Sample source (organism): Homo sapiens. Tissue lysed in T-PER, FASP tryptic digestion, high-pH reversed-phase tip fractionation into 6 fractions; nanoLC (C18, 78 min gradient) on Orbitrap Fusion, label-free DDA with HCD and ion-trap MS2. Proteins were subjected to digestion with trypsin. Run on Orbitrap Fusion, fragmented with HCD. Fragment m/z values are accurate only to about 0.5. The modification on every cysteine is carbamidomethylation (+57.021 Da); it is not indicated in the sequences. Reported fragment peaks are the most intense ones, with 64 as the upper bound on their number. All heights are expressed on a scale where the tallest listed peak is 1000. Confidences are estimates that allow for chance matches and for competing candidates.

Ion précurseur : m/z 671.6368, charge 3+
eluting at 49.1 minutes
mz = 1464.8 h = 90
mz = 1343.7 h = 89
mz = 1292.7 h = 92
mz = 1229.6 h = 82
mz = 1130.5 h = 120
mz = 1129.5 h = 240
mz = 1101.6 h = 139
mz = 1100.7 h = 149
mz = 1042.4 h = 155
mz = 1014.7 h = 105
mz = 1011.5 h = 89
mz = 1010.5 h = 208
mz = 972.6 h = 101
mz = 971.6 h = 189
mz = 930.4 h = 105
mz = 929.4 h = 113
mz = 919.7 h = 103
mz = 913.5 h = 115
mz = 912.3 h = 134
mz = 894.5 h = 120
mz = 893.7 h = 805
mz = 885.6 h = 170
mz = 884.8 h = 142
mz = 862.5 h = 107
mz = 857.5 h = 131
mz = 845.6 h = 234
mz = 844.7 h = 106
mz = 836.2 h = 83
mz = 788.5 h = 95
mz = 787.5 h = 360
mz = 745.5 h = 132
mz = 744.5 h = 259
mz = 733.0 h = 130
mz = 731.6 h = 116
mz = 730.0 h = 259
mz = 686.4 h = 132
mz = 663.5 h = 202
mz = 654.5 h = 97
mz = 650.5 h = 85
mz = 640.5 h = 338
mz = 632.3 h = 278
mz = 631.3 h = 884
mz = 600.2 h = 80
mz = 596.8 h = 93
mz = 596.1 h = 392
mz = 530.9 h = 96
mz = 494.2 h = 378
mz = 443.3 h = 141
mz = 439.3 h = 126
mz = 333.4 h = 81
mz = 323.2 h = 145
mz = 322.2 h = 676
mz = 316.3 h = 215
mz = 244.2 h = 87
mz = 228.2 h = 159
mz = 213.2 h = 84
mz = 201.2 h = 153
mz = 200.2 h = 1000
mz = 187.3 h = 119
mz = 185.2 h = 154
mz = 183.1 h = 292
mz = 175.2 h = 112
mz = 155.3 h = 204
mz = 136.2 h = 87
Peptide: NLPDN(+0.98)DNEENLIHGDFR
P(correct): 85%
Close rivals: NLPDNDN(+0.98)EENLIHGDFR (10%)
Modified residues: deamidation on N5 | Chemical formula: C84H125N25O33 | Matched intensity: 56% | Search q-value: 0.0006 | Source protein: Acyl-CoA dehydrogenase family member 11 (ACAD11, Q709F0) | Protein's organism: Homo sapiens | Stretches of unproven order: N1-L2, P3-D4, G14-D15
Fragment annotation (first sequence):
mz = 1464.8 h = 90 label = none
mz = 1343.7 h = 89 label = y11
mz = 1292.7 h = 92 label = none
mz = 1229.6 h = 82 label = y10
mz = 1130.5 h = 120 label = none
mz = 1129.5 h = 240 label = none
mz = 1101.6 h = 139 label = none
mz = 1100.7 h = 149 label = y9
mz = 1042.4 h = 155 label = b9
mz = 1014.7 h = 105 label = none
mz = 1011.5 h = 89 label = none
mz = 1010.5 h = 208 label = none
mz = 972.6 h = 101 label = y8+i
mz = 971.6 h = 189 label = y8
mz = 930.4 h = 105 label = none
mz = 929.4 h = 113 label = none
mz = 919.7 h = 103 label = none
mz = 913.5 h = 115 label = none
mz = 912.3 h = 134 label = none
mz = 894.5 h = 120 label = none
mz = 893.7 h = 805 label = y15^2
mz = 885.6 h = 170 label = none
mz = 884.8 h = 142 label = none
mz = 862.5 h = 107 label = none
mz = 857.5 h = 131 label = y7
mz = 845.6 h = 234 label = none
mz = 844.7 h = 106 label = none
mz = 836.2 h = 83 label = none
mz = 788.5 h = 95 label = none
mz = 787.5 h = 360 label = y13^2
mz = 745.5 h = 132 label = y6+i
mz = 744.5 h = 259 label = y6
mz = 733.0 h = 130 label = none
mz = 731.6 h = 116 label = none
mz = 730.0 h = 259 label = y12^2
mz = 686.4 h = 132 label = none
mz = 663.5 h = 202 label = y11-18^2
mz = 654.5 h = 97 label = none
mz = 650.5 h = 85 label = none
mz = 640.5 h = 338 label = none
mz = 632.3 h = 278 label = y5+i
mz = 631.3 h = 884 label = y5
mz = 600.2 h = 80 label = none
mz = 596.8 h = 93 label = none
mz = 596.1 h = 392 label = y15^3
mz = 530.9 h = 96 label = none
mz = 494.2 h = 378 label = y4
mz = 443.3 h = 141 label = none
mz = 439.3 h = 126 label = none
mz = 333.4 h = 81 label = none
mz = 323.2 h = 145 label = none
mz = 322.2 h = 676 label = y2
mz = 316.3 h = 215 label = y5^2
mz = 244.2 h = 87 label = none
mz = 228.2 h = 159 label = b2
mz = 213.2 h = 84 label = none
mz = 201.2 h = 153 label = none
mz = 200.2 h = 1000 label = a2
mz = 187.3 h = 119 label = none
mz = 185.2 h = 154 label = none
mz = 183.1 h = 292 label = none
mz = 175.2 h = 112 label = y1
mz = 155.3 h = 204 label = none
mz = 136.2 h = 87 label = none